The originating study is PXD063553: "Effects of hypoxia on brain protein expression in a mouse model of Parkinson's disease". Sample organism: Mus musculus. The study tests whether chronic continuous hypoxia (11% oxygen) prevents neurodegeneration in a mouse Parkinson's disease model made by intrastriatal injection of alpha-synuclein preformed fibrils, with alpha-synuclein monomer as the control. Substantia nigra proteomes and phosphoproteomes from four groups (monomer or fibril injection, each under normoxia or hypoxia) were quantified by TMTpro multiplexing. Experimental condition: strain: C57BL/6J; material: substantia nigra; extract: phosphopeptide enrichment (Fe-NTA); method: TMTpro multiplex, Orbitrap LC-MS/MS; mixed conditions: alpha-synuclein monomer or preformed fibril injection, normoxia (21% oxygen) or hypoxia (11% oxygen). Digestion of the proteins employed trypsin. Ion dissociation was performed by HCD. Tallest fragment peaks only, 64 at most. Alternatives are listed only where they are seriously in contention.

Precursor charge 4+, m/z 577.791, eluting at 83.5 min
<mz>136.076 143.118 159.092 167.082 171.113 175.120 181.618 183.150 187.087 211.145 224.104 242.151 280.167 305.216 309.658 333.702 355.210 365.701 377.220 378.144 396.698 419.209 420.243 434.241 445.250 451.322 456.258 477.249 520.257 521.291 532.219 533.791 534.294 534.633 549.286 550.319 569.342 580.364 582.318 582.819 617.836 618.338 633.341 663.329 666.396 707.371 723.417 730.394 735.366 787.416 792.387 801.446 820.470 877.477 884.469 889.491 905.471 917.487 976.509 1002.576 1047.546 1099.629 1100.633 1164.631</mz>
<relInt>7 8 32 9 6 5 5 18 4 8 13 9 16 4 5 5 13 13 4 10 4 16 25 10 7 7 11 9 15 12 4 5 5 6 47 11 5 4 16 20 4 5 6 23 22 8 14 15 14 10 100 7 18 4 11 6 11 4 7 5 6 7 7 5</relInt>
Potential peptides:
1. [TMTpro]-DEWGLAAPIS[Phospho]PGPLTPM[Oxidation]R (confidence 0.99)
Modifications: a TMTpro tag on the N-terminus, phosphorylation on S10 and oxidation on M17 | Chemical formula: C94[13C]7H160N23[15N]2O32PS | Explained intensity: 77% | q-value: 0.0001 | Observed mass: 2307.135 Da | Order not fixed by the main ion series: P8-S10, P16-M17
What each peak is: 143.118: int(GL-CO), 159.092: immonium W, 171.113: int(GL), 175.120: y1, 183.150: int(PI-CO), 211.145: int(PI), 242.151: int(GLA), 305.216: whole tag, 333.702: y6-CH4SO++, 355.210: y3-CH4SO, 365.701: y6++, 378.144: int(PIS[Phospho]), 419.209: y3, 420.243: b1, 456.258: y4-CH4SO, 477.249: y9-H3PO4++, 520.257: y4, 521.291: a2, 532.219: int(PIS[Phospho]PG), 533.791: y10-H3PO4++, 534.294: y10-H3PO4++ 13C, 549.286: b2, 569.342: y5-CH4SO, 582.318: y11-H3PO4++, 582.819: y11-H3PO4++ 13C, 617.836: y12-H3PO4++, 618.338: y12-H3PO4++ 13C, 633.341: y5, 666.396: y6-CH4SO, 707.371: a3, 723.417: y7-CH4SO, 730.394: y6, 735.366: b3, 787.416: y7, 792.387: b4, 820.470: y8-CH4SO, 877.477: a5, 884.469: y8, 905.471: b5, 976.509: b6, 1047.546: b7